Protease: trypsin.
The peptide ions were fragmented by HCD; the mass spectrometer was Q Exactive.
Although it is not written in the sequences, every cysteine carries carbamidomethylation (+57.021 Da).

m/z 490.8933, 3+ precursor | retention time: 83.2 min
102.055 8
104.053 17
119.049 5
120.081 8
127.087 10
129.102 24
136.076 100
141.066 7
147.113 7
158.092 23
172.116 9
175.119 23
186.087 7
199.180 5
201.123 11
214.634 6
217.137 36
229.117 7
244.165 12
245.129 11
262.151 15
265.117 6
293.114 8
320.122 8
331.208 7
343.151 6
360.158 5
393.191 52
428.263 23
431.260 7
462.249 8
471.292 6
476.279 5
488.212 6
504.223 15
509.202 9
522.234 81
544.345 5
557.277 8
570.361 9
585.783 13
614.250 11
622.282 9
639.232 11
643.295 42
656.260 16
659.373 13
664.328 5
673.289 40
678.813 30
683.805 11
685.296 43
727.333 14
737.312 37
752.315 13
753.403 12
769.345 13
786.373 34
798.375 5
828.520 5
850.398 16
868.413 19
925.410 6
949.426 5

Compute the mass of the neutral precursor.
Result 1469.658 Da; calc: (m/z − 1.00728) × 3.

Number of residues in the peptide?
The peptide has 12 residues.

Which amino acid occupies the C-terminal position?
Residue: arginine (R).

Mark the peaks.
y1 175.119; y2 262.151; y3 393.191; y4 522.234; y5 685.296; y5 2+ 343.151; y6 798.375; y9 2+ 585.783; y10 2+ 643.295; y11 2+ 678.813; b2 186.087; b6 673.289; b7 786.373; y4-H2O 504.223; b6-NH3 656.260; b7-NH3 769.345; a2 158.092; internal DL-CO 201.123; internal DL 229.117; internal YE-CO 265.117; internal YE 293.114; internal DRTD 488.212; E immonium 102.055; M immonium 104.053; Y immonium 136.076

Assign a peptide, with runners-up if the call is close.
1) NADRTDLYEMSR	confident